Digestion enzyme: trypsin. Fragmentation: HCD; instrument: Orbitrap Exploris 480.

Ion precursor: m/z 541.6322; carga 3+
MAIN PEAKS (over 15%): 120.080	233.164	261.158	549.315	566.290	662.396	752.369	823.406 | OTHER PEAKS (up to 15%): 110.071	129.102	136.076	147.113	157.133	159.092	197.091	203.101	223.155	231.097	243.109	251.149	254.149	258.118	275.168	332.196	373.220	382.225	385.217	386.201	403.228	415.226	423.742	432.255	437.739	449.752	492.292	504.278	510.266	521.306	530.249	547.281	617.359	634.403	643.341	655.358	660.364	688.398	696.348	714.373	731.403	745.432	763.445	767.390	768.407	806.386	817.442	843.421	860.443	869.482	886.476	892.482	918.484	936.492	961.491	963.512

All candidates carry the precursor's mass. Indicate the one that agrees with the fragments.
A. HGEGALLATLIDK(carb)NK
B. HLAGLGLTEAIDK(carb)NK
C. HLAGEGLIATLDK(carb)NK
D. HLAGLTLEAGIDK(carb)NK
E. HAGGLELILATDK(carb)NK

Choice B, HLAGLGLTEAIDK(carb)NK.

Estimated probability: 0.90
Annotation: y2+ at 261.158; b6+ at 549.315; b7+ at 662.396; y4+ at 547.281; y5+ at 660.364; y6+ at 731.403; b8-H2O+ at 745.432; b8-H2O++ at 373.220; y1-H2O+ at 129.102; a7+ at 634.403; b8++ at 382.225; b9+ at 892.482; b5+ at 492.292; imm. H at 110.071; y7+ at 860.443; y1+ at 147.113; y6-NH3+ at 714.373; b2+ at 251.149; y5-NH3+ at 643.341; b9-H2O++ at 437.739; y7-NH3+ at 843.421; b8+ at 763.445; a2+ at 223.155; y8+ at 961.491; y3-NH3+ at 415.226; y3+ at 432.255